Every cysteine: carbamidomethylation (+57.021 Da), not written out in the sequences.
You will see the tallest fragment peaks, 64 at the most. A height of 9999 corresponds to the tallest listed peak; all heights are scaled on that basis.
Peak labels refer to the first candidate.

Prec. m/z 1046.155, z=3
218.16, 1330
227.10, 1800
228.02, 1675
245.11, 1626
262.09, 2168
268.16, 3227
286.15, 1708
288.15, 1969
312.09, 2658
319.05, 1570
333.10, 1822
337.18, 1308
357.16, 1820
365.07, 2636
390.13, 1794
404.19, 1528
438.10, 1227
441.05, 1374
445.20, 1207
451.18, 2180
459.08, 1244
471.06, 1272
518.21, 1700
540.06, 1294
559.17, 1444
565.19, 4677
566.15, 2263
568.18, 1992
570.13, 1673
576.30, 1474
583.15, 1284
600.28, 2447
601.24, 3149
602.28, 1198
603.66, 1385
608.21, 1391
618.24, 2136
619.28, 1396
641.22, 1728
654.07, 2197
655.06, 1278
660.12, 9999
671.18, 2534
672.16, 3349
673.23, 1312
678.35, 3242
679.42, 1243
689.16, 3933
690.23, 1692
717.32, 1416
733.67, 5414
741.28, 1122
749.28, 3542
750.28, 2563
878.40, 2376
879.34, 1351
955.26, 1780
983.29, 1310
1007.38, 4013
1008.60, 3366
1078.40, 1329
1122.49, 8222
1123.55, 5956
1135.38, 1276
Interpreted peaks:
288.15 → y2 +LR
451.18 → y3 +Y
565.19 → y4 +N
678.35 → y5 +L
749.28 → y6 +A
878.40 → y7 +E
1007.38 → y8 +E
1122.49 → y9 +D
286.15 → b3 +ATI
357.16 → b4 +A
618.24 → b6 +NM(ox)
689.16 → b7 +A
1078.40 → b10 +PEY
1135.38 → b11 +G
268.16 → b3-18
601.24 → b6-17
566.15 → y4 isotope
602.28 → b6-17 isotope
679.42 → y5 isotope
690.23 → b7 isotope
879.34 → y7 isotope
1123.55 → y9 isotope
Assignment: ATIANM(ox)APEYGATCGFFPVDEEALNYLR
Estimated confidence: confident, 99%
Mods: oxidation on M6; Monoisotopic mass: 3135.4318 Da; Cleavages seen: 14 of 27; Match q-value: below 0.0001; Stretches of unproven order: A1-I3, N5-M6, P8-Y10, A12-V19, L27-R28

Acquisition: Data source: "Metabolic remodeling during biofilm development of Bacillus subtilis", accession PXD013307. The sample comes from Bacillus subtilis subsp. subtilis NCIB 3610 = ATCC 6051 = DSM 10. Experimental condition: strain: NCIB 3610; material: pellicle biofilm cells; time: 28 h. Protease used: trypsin. Peptides were fragmented with HCD. Low-resolution MS/MS; allow 0.5 m/z on fragment masses.